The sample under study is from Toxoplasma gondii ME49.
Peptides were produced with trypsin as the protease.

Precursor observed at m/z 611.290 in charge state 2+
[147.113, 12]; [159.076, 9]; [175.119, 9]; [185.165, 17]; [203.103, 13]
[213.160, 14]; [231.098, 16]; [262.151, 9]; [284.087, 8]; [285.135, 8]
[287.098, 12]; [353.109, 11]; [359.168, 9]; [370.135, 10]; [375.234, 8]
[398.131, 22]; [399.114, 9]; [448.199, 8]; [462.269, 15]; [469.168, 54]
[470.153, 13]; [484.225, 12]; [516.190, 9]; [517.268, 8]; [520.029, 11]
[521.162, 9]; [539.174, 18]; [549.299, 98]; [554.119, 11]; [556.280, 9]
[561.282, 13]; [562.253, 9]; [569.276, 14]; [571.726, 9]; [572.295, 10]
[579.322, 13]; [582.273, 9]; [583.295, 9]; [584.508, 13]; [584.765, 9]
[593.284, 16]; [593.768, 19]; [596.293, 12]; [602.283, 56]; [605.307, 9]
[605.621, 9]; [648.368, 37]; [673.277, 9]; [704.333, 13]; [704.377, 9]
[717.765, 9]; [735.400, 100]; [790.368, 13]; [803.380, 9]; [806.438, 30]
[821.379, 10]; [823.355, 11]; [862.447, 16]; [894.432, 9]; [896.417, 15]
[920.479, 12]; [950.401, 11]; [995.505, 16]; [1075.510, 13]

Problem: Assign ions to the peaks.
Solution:
- 175.119: y1+ +R
- 262.151: y2+ +S
- 375.234: y3+ +L
- 462.269: y4+ +S
- 549.299: y5+ +S
- 648.368: y6+ +V
- 735.400: y7+ +S
- 806.438: y8+ +A
- 920.479: y9+ +N
- 673.277: b7+
- 1075.510: y11-NH3+
- 284.087: b3-H2O+
- 398.131: b4-H2O+
- 399.114: b4-NH3+
- 469.168: b5-H2O+
- 470.153: b5-NH3+
- 159.076: a2+
- 602.283: parent-H2O++
- 287.098: internal-GDN

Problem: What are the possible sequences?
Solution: EGDNASVSSLSR
Confidence in the match: confident

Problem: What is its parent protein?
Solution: Uncharacterized protein (TGME49_320160, S8GSI0), residues 1250 to 1261.

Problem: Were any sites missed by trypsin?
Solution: No missed sites.

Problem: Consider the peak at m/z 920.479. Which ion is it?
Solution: The peak at m/z 920.479 is assigned to y9+, which represents the last 9 residues (NASVSSLSR), charge 1+.

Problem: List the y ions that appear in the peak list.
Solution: y1, y2, y3, y4, y5, y6, y7, y8 and y9.